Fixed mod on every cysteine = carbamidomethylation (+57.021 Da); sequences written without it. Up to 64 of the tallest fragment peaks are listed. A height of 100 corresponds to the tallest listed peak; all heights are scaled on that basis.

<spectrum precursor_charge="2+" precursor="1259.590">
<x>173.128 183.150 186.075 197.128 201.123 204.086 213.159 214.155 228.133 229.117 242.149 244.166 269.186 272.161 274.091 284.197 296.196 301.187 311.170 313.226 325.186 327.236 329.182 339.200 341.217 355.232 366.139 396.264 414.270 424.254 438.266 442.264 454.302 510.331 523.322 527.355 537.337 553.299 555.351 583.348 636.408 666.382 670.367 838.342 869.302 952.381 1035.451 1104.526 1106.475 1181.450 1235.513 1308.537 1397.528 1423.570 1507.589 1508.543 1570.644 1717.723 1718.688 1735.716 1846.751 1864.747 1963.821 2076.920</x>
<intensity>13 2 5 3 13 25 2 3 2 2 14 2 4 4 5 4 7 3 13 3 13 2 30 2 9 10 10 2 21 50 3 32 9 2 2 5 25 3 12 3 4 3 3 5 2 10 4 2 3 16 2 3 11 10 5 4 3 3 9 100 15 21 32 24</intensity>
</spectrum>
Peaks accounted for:
a2 173.128
b2 201.123
int IV 213.159
int IQ-CO 214.155
int VAG 228.133
int VE 229.117
int IQ 242.149
a3 244.166
b3 272.161
int GII 284.197
a4 301.187
b4-H2O 311.170
b4 329.182
int PIQ 339.200
int VAGI 341.217
int AGII 355.232
a5 414.270
b5-H2O 424.254
b5 442.264
a6 527.355
b6-H2O 537.337
b6 555.351
b7-H2O 636.408
y7 838.342
y8 952.381
y11 1181.450
y13 1397.528
y14-H2O 1507.589
y14-NH3 1508.543
y16-H2O 1717.723
y16-NH3 1718.688
y16 1735.716
y17-H2O 1846.751
y17 1864.747
y18 1963.821
y19 2076.920
Peptide: TVAGIIVEPIQSEGGDNHASDDFF
Estimated confidence: probable, 90%
Modified residues: none; Elemental formula: C110H164N28O40; Share of listed intensity explained: 79%; Cleavages seen: 11 of 23; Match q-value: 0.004; Taxon: Mus musculus; Precursor neutral mass: 2517.165 Da; Peptide ends: one end was not made by the enzyme

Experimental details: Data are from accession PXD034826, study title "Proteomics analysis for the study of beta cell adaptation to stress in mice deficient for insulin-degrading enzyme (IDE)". The sample was sourced from Mus musculus. Experimental condition: strain: NOD; material: pancreatic islets. For digestion, trypsin was used. Measurements were performed with timsTOF as the instrument. Fragment m/z values are singly charged equivalents where a charge could be assigned, and as recorded otherwise.